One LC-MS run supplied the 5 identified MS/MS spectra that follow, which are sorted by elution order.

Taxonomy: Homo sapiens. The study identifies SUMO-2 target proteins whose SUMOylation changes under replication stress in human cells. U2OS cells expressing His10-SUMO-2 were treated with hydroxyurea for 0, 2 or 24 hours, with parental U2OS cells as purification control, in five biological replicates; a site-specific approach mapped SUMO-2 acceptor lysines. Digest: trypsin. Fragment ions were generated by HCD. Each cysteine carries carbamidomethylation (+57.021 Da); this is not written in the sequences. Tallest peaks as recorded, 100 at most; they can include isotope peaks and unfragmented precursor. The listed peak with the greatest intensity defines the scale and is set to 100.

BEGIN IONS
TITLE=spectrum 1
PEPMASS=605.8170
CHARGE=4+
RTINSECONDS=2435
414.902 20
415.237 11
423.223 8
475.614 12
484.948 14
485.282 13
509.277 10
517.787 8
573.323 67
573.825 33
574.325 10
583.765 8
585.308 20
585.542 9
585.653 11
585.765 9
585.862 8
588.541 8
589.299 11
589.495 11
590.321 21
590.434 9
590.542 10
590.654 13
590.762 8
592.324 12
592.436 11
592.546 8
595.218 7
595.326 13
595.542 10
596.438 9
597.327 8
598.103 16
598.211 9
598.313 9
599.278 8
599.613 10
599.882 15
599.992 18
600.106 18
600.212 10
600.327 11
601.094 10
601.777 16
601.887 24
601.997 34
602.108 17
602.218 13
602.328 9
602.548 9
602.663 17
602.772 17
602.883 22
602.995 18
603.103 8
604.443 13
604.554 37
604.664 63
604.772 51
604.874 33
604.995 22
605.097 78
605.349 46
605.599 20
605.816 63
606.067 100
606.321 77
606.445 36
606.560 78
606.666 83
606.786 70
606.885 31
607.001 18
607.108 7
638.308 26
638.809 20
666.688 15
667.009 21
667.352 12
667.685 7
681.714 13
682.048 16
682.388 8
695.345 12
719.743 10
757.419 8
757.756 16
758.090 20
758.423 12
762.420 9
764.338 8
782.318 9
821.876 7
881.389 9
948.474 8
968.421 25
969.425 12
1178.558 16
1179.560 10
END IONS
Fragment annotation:
  414.90 b(12)^3
  415.24 b(12)^3+i
  423.22 y(3)
  484.95 b(14)^3
  485.28 b(14)^3+i
  509.28 b(10)^2
  573.32 b(11)^2
  573.83 b(11)^2+i
  574.33 b(11)^2+2i
  605.82 p^4
  606.07 p^4+i
  606.32 p^4+2i
  638.31 y(11)^2
  638.81 y(11)^2+i
  782.32 y(6)
  881.39 y(7)
  968.42 y(8)
  969.43 y(8)+i
  1178.56 y(10)
  1179.56 y(10)+i
Interpretation: TRRLSSASTGKPPLSVEDDFEK
Estimated confidence: confident, 99%
Lower-ranked matches: n/a
Elemental formula: C103H170N30O37
Share of listed intensity explained: 27%
Bonds covered: 7 of 21

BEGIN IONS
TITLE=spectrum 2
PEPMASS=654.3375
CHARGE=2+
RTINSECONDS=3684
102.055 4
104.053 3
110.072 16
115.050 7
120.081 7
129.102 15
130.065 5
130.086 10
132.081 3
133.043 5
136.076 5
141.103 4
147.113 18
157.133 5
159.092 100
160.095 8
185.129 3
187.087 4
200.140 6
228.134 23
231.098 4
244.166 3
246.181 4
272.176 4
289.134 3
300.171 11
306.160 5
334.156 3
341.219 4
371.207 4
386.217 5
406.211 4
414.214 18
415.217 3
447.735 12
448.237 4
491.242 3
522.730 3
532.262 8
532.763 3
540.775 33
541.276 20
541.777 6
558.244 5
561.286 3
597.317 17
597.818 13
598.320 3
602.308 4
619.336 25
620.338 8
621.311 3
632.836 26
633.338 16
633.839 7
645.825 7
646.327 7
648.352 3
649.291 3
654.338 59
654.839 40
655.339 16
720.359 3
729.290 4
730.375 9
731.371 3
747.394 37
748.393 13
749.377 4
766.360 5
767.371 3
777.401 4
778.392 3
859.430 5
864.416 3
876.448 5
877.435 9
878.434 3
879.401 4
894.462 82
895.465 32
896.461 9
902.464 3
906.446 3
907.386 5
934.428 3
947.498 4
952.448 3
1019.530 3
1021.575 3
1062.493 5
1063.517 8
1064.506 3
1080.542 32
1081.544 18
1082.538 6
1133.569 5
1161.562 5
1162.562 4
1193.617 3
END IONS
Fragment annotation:
  115.05 b(1)
  120.08 immonium F
  129.10 y(1)-H2O
  130.09 y(1)-NH3
  133.04 immonium C(cam)
  147.11 y(1)
  159.09 immonium W
  160.10 immonium W+i
  200.14 a(2)
  228.13 b(2)
  246.18 y(2)
  272.18 internal-LW-CO
  300.17 internal-LW
  306.16 internal-WF-CO
  334.16 internal-WF
  386.22 a(3)
  406.21 y(3)
  414.21 b(3)
  415.22 b(3)+i
  447.74 y(7)^2
  448.24 y(7)^2+i
  532.26 y(8)-NH3^2
  532.76 y(8)-NH3^2+i
  540.78 y(8)^2
  541.28 y(8)^2+i
  541.78 y(8)^2+2i
  561.29 b(4)
  597.32 y(9)^2
  597.82 y(9)^2+i
  598.32 y(9)^2+2i
  602.31 y(5)-NH3
  619.34 y(5)
  620.34 y(5)+i
  645.83 p-NH3^2
  646.33 p-NH3^2+i
  654.34 p^2
  654.84 p^2+i
  655.34 p^2+2i
  747.39 y(6)
  748.39 y(6)+i
  877.44 y(7)-NH3
  878.43 y(7)-NH3+i
  894.46 y(7)
  895.47 y(7)+i
  896.46 y(7)+2i
  902.46 b(7)
  1062.49 b(8)
  1063.52 y(8)-NH3
  1080.54 y(8)
  1081.54 y(8)+i
  1133.57 a(9)
  1161.56 b(9)
  1162.56 b(9)+i
  1193.62 y(9)
Interpretation: [Carbamyl]-ALWFQGRCVK
Estimated confidence: confident, 99%
Lower-ranked matches: n/a
Elemental formula: C59H90N18O14S
Share of listed intensity explained: 78%
Bonds covered: 8 of 9

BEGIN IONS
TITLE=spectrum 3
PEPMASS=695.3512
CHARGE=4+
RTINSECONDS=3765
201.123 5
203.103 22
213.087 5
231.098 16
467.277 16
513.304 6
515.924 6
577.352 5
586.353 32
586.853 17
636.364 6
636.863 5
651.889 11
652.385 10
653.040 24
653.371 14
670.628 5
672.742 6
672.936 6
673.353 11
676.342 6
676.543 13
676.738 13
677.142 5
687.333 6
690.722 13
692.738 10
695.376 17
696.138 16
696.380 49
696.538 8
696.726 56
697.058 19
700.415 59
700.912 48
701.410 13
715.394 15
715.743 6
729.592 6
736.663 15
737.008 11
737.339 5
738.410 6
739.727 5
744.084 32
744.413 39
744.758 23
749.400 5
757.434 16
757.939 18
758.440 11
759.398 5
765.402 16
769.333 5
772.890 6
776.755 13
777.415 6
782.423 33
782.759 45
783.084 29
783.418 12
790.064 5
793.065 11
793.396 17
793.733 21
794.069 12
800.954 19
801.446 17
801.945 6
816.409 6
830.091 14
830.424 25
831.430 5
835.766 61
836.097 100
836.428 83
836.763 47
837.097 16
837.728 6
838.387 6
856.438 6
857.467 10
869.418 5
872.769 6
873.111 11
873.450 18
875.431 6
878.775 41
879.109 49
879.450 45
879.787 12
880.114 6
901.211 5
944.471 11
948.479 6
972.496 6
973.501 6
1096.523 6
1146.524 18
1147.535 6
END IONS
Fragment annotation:
  201.12 y(2)-NH3
  467.28 y(13)^3
  651.89 y(12)^2
  652.39 y(12)^2+i
  653.04 y(18)^3
  653.37 y(18)^3+i
  700.42 y(13)^2
  700.91 y(13)^2+i
  701.41 y(13)^2+2i
  744.08 y(20)^3
  744.41 y(20)^3+i
  757.43 y(14)^2
  757.94 y(14)^2+i
  758.44 y(14)^2+2i
  782.42 y(21)^3
  782.76 y(21)^3+i
  800.95 y(15)^2
  835.77 y(22)^3
  836.10 y(22)^3+i
  836.43 y(22)^3+2i
  836.76 y(22)^3+3i
  878.78 y(23)^3
  879.11 y(23)^3+i
  879.45 y(23)^3+2i
  879.79 y(23)^3+3i
Interpretation: [Carbamyl]-TECDSWSRISNPSAFSIVPRRAAK
Estimated confidence: probable, 90%
Lower-ranked matches: n/a
Elemental formula: C118H188N38O38S
Share of listed intensity explained: 50%
Bonds covered: 9 of 23

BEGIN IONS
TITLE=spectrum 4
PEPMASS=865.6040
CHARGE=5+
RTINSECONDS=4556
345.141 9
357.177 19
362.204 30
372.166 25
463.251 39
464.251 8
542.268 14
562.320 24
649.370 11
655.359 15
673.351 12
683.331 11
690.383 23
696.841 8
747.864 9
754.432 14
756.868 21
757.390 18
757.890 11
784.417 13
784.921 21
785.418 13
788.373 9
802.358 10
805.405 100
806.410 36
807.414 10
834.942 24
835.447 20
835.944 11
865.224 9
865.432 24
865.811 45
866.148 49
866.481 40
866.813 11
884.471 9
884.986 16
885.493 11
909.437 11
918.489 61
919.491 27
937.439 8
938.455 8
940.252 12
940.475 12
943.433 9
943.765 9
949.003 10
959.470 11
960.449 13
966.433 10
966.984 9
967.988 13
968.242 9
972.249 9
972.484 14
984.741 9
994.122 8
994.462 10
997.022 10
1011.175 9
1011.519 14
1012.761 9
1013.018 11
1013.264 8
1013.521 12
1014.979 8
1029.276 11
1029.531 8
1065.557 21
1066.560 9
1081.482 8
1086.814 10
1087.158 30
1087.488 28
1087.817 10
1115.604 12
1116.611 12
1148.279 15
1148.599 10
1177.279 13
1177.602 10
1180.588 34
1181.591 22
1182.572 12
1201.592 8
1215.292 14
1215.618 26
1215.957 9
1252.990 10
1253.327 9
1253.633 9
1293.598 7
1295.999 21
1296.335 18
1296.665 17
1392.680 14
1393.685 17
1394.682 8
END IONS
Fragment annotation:
  345.14 internal-ETN
  357.18 internal-LDQ
  362.20 y(3)
  372.17 b(3)
  463.25 y(4)
  464.25 y(4)+i
  542.27 b(5)
  562.32 y(5)
  655.36 b(6)
  673.35 y(6)-NH3
  683.33 b(13)^2
  690.38 y(6)
  696.84 y(12)-NH3^2
  747.86 b(14)-H2O^2
  754.43 b(7)
  756.87 b(14)^2
  788.37 y(7)-NH3
  805.41 y(7)
  806.41 y(7)+i
  807.41 y(7)+2i
  918.49 y(8)
  919.49 y(8)+i
  1065.56 y(9)
  1066.56 y(9)+i
  1086.81 b(31)^3
  1180.59 y(10)
  1181.59 y(10)+i
  1392.68 y(12)-NH3
  1393.69 y(12)-NH3+i
  1394.68 y(12)-NH3+2i
Interpretation: SHFGLIVGDSQHSFPFSGDETNHASATSTQDFLDQVTSQK picked at isotope +1
Estimated confidence: probable, 85%
Lower-ranked matches: SHFGLIVGDSQHSFPFSGDETN[Deamidated]HASATSTQDFLDQVTSQK (unlikely, 5%)
A deamidated peptide is hard to tell from a heavier isotope of the unmodified one.
Elemental formula: C187H276N52O67
Share of listed intensity explained: 40%
Bonds covered: 14 of 39

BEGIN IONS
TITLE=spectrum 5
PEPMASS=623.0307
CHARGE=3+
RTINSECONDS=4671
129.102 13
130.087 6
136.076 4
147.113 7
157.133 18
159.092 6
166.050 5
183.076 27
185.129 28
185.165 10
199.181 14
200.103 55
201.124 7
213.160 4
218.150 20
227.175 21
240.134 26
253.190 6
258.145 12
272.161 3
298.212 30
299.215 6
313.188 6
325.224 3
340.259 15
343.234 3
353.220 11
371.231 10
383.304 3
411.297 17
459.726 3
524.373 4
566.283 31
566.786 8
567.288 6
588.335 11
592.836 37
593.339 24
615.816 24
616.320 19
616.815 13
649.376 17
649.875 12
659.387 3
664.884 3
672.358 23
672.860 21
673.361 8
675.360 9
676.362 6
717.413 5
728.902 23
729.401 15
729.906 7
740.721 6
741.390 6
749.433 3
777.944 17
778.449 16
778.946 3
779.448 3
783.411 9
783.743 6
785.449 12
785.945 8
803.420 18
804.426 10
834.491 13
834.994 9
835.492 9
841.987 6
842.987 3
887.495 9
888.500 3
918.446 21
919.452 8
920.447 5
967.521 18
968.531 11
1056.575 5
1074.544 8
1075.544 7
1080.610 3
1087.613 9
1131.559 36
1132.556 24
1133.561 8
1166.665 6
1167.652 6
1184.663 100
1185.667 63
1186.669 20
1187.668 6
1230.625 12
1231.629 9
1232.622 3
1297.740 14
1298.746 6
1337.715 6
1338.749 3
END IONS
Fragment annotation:
  129.10 y(1)-H2O
  130.09 y(1)-NH3
  147.11 y(1)
  157.13 a(2)
  185.13 b(2)
  298.21 b(3)
  299.22 b(3)+i
  313.19 internal-VGGV
  340.26 internal-LLL
  383.30 a(4)
  411.30 b(4)
  459.73 y(8)^2
  566.28 y(11)^2
  566.79 y(11)^2+i
  567.29 y(11)^2+2i
  588.34 y(5)
  615.82 y(12)^2
  616.32 y(12)^2+i
  672.36 y(13)^2
  672.86 y(13)^2+i
  673.36 y(13)^2+2i
  675.36 y(6)
  676.36 y(6)+i
  728.90 y(14)^2
  729.40 y(14)^2+i
  729.91 y(14)^2+2i
  785.45 y(15)^2
  785.95 y(15)^2+i
  803.42 y(7)
  804.43 y(7)+i
  841.99 y(16)^2
  918.45 y(8)
  919.45 y(8)+i
  1074.54 y(10)
  1075.54 y(10)+i
  1131.56 y(11)
  1132.56 y(11)+i
  1133.56 y(11)+2i
  1230.63 y(12)
  1231.63 y(12)+i
Interpretation: ALLLLLVGGVDQSPRGMK
Estimated confidence: confident, 99%
Lower-ranked matches: n/a
Elemental formula: C83H147N23O23S
Share of listed intensity explained: 42%
Bonds covered: 12 of 17